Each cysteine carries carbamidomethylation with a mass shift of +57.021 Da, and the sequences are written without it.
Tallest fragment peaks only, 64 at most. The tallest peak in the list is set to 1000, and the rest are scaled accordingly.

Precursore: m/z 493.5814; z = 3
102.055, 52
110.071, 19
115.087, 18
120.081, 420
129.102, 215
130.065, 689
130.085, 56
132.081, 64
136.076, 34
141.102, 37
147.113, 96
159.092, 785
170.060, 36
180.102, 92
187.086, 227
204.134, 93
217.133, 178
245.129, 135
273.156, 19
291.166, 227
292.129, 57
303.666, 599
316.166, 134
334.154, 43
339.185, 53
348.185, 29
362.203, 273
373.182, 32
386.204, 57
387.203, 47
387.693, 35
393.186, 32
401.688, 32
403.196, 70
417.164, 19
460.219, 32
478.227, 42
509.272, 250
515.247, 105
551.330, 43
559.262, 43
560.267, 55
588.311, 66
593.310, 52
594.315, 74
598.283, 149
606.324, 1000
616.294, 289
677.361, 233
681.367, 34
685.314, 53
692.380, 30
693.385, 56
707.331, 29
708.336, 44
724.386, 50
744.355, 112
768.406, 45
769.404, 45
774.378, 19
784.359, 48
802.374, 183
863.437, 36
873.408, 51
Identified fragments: y1+ 147.113; y2+ 204.134; y3+ 291.166; y4+ 362.203; y5+ 509.272; y6+ 606.324; y6++ 303.666; y7+ 677.361; y7++ 339.185; y8+ 863.437; b4+ 386.204; b5+ 515.247; b6+ 616.294; b7+ 802.374; b7++ 401.688; b8+ 873.408; y1-H2O+ 129.102; y1-NH3+ 130.085; y3-H2O+ 273.156; y6-H2O+ 588.311; b6-H2O+ 598.283; b7-H2O+ 784.359; a7+ 774.378; int. PF-CO 217.133; int. PF 245.129; int. APF 316.166; int. APFA 387.203; int. PFAS 403.196; int. ADET 417.164; int. PFASG 460.219; immonium E 102.055; immonium F 120.081; immonium W 159.092
Ranking:
* KAADETWAPFASGK (very high, 99%)
PTMs: none
Molecular formula: C67H99N17O21
Theoretical neutral mass: 1477.7201 Da
Matched intensity: 73%
Backbone bonds with an ion: 10 of 13
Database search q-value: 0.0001

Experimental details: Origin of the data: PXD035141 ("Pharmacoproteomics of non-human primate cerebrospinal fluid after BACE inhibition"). Sample species: Macaca mulatta. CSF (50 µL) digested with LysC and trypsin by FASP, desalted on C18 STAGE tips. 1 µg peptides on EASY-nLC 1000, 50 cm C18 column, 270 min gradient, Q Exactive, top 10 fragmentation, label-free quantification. The protease used was trypsin. How were the spectra acquired? On Q Exactive, using HCD.